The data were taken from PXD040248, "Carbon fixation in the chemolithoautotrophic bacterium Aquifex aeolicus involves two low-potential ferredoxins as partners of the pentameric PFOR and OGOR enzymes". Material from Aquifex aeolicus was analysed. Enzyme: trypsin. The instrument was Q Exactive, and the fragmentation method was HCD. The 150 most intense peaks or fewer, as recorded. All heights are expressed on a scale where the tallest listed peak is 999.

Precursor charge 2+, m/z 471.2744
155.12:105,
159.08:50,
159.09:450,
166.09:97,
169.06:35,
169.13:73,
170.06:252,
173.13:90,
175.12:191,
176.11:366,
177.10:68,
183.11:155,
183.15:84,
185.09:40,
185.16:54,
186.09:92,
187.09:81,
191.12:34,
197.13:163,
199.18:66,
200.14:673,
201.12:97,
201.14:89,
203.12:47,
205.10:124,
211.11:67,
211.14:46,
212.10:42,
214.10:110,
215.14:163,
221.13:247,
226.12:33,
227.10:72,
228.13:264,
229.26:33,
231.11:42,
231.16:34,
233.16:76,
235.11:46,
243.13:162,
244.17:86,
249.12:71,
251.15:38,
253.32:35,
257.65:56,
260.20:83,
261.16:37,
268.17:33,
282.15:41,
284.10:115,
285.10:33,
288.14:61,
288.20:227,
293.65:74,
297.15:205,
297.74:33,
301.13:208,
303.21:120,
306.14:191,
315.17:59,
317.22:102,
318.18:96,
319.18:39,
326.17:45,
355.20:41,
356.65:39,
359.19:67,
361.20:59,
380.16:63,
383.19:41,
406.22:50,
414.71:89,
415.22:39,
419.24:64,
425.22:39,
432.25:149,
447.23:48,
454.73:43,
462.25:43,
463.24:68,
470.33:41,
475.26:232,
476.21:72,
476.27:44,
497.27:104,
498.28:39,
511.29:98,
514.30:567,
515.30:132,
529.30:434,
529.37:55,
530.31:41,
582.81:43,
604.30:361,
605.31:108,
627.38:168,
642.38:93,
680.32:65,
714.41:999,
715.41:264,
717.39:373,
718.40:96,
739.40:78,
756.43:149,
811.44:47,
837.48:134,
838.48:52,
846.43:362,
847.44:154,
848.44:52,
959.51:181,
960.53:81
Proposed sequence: NLSIPELR - 95%
Molecular formula: C41H72N12O13
Mass error: +0.1 ppm
Intensity explained: 30%
Source protein: Phosphotyrosine protein phosphatase I domain-containing protein (aq_635, O66881)
Residues: 109-116
Neutral mass: 940.534 Da
Order taken from the database: N1-L2, P5-E6
Identified fragments: 175.12 [y1], 200.14 [a2], 201.14 [a2 iso1], 211.11 [b2-NH3], 228.13 [b2], 257.65 [y4^2+], 288.20 [y2], 297.15 [b3-H2O], 315.17 [b3], 497.27 [y4-NH3], 498.28 [y4-NH3 iso1], 514.30 [y4], 515.30 [y4 iso1], 627.38 [y5], 714.41 [y6], 715.41 [y6 iso1]
Another precursor seems to contribute: FTGFLEIEGDRK [z=3] - 303.21 [y2], 306.14 [b3], 475.26 [y4], 604.30 [y5], 717.39 [y6], 846.43 [y7], 959.51 [y8]